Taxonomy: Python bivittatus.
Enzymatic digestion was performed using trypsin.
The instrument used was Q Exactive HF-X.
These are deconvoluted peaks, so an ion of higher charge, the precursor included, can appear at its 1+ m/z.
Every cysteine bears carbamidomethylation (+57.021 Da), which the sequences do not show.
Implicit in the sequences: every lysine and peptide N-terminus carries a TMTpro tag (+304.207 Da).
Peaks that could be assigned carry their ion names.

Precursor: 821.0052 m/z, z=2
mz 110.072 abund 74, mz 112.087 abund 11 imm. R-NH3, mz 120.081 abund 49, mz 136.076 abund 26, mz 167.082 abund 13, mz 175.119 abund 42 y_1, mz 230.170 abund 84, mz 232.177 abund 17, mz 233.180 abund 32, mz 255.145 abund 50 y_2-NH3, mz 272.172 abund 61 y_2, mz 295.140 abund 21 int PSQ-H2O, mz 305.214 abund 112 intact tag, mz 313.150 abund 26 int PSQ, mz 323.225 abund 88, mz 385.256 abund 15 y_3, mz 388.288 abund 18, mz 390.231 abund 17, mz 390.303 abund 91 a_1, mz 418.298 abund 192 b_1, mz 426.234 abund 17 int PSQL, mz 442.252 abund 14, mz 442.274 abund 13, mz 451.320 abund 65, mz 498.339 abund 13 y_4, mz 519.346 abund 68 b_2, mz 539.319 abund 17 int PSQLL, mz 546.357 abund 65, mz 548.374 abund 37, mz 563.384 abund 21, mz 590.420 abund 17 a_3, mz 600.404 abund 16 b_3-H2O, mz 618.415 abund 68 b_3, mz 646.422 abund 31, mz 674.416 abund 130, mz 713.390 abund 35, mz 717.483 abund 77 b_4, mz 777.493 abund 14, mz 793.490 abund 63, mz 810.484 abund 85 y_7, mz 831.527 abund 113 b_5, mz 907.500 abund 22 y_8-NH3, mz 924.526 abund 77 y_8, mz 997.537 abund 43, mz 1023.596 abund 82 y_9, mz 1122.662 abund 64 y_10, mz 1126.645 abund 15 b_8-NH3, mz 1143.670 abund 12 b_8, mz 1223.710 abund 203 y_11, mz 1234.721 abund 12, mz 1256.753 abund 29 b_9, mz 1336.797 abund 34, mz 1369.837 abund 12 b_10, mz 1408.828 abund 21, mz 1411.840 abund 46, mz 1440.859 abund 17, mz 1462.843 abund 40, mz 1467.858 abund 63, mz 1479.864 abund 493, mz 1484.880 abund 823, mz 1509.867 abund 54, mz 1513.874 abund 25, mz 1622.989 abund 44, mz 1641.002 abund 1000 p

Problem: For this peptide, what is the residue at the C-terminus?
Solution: R, arginine.

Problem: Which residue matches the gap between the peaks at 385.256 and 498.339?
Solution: Difference 113.083, in line with leucine or isoleucine (L/I) (residue mass 113.084).

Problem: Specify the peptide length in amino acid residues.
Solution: 12 residues in total.

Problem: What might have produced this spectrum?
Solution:
* LTVVNPSQLLPR, 0.99

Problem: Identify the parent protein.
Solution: Cullin-associated NEDD8-dissociated protein 1-like (LOC103051252, A0A9F5MQ10), residues 963 to 974.

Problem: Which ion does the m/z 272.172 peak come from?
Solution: m/z 272.172 is assigned as y_2, that is, the last 2 residues (PR), charge 1+.

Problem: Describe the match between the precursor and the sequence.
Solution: A theoretical m/z of 821.0046 puts the error at +0.8 ppm.

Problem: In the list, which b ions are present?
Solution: b1, b2, b3, b4, b5, b8, b9 and b10.